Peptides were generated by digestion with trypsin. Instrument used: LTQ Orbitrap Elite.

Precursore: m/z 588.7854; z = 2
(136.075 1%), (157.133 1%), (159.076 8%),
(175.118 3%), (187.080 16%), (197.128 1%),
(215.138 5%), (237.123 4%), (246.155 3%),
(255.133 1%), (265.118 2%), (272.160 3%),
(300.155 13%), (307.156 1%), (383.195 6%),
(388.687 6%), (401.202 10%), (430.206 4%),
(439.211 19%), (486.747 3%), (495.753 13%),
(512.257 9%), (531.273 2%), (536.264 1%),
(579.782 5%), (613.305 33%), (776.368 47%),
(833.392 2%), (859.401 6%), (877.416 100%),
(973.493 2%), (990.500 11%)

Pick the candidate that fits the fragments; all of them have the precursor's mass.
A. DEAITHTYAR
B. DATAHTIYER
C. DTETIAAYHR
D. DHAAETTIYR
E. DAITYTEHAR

DAITYTEHAR (E). Matching b and y ions: 3 for A, 4 for B, 2 for C, 2 for D and 14 for E.

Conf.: 0.99
Matched peaks: 175.118 (y1 +R), 246.155 (y2 +A), 512.257 (y4 +EH), 613.305 (y5 +T), 307.156 (y5^2), 776.368 (y6 +Y), 388.687 (y6^2), 877.416 (y7 +T), 439.211 (y7^2), 990.500 (y8 +I), 495.753 (y8^2), 531.273 (y9^2 +A), 300.155 (b3 +DAI), 401.202 (b4 +T), 859.401 (y7-18), 430.206 (y7-18^2), 486.747 (y8-18^2), 383.195 (b4-18), 159.076 (a2), 272.160 (a3), 579.782 (precursor-18^2), 197.128 (int IT-18), 215.138 (int IT), 237.123 (int TY-28), 265.118 (int TY), 136.075 (imm(Y))